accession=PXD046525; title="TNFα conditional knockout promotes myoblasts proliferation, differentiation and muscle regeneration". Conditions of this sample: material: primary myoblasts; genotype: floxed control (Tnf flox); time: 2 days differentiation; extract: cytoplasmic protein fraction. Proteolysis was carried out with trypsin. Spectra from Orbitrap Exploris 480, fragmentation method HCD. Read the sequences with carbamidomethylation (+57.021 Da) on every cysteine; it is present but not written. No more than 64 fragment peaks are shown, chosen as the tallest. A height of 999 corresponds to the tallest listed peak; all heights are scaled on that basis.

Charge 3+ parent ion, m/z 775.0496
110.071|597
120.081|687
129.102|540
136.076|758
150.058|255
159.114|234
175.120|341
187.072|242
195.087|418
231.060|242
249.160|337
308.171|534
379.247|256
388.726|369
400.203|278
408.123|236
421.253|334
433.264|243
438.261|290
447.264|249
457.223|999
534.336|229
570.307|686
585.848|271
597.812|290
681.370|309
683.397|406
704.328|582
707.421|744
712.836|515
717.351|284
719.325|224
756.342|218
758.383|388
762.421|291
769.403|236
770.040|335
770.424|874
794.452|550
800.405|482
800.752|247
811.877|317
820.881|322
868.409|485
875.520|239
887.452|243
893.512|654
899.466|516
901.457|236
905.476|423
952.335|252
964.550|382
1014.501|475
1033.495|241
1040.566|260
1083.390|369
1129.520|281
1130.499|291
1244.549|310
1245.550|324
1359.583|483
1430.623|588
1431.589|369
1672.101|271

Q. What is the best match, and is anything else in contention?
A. KHISQISVADDDDESLLGHLM (prob. 0.99)

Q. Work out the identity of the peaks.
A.
- y4, 457.223
- y7, 770.424
- b6, 707.421
- y5, 570.307
- b8, 893.512
- immonium H, 110.071
- y13, 1430.623
- b13-NH3++, 704.328
- b7, 794.452
- int. LGH, 308.171
- y8, 899.466
- b13++, 712.836
- b16-H2O++, 868.409
- y12, 1359.583
- y9, 1014.501
- int. GH, 195.087
- y6, 683.397
- b9, 964.550
- b7-H2O++, 388.726
- y11 isotope, 1245.550
- b15++, 820.881
- b15-H2O++, 811.877
- y11, 1244.549
- b8-H2O++, 438.261
- b11++, 597.812
- y10, 1129.520
- y3, 400.203
- b3, 379.247
- y1, 150.058
- b8++, 447.264
- int. DD, 231.060
- int. AD, 187.072
- b8-H2O, 875.520
- y14-H2O++, 756.342

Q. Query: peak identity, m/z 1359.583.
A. The peak at m/z 1359.583 is assigned to y12, which represents the last 12 residues (DDDDESLLGHLM), charge 1+.

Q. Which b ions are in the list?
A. b3, b6, b7, b8, b9, b11, b13 and b15.

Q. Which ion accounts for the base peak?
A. m/z 457.223 corresponds to y4, i.e. the last 4 residues (GHLM), charge 1+.